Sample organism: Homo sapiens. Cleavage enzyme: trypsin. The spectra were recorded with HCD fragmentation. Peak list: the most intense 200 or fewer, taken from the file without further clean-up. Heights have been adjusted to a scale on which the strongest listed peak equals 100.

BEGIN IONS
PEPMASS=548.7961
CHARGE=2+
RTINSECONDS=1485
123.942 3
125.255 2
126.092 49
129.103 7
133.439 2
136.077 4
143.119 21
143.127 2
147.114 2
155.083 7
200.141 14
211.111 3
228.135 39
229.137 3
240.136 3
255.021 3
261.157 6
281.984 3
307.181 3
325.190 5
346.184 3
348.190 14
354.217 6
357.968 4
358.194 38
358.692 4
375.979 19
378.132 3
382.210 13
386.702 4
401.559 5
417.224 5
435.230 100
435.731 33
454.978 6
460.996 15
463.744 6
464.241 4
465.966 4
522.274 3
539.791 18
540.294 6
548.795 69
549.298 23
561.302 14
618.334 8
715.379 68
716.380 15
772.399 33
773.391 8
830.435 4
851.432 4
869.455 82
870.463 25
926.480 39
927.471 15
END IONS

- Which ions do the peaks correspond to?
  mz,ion
147.114,y(1)
261.157,y(3)
348.190,y(4)
561.302,y(7)
715.379,y(9)
358.194,y(9)^2+
772.399,y(10)
386.702,y(10)^2+
869.455,y(11)
435.230,y(11)^2+
926.480,y(12)
463.744,y(12)^2+
228.135,b(2)
325.190,b(3)
382.210,b(4)
129.103,y(1)-H2O
851.432,y(11)-H2O
211.111,b(2)-NH3
307.181,b(3)-H2O
143.119,a(1)
200.141,a(2)
354.217,a(4)
539.791,precursor-H2O^2+
548.795,precursor^2+
155.083,internal-GP
229.137,b(2) 13C
358.692,y(9)^2+ 13C
435.731,y(11)^2+ 13C
464.241,y(12)^2+ 13C
540.294,precursor-H2O^2+ 13C
549.298,precursor^2+ 13C
716.380,y(9) 13C
870.463,y(11) 13C

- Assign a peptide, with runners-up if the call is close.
  #1 [Acetyl]-KGPGPGGGVSGGK	95%

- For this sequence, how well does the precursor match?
  The mass error is +9.5 ppm, as the calculated m/z is 548.7909.

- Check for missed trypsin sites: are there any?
  1, namely after K1.

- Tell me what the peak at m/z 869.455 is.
  m/z 869.455 is assigned as y(11), that is, the last 11 residues (PGPGGGVSGGK), charge 1+.

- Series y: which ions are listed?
  y1, y3, y4, y7, y9, y10, y11 and y12.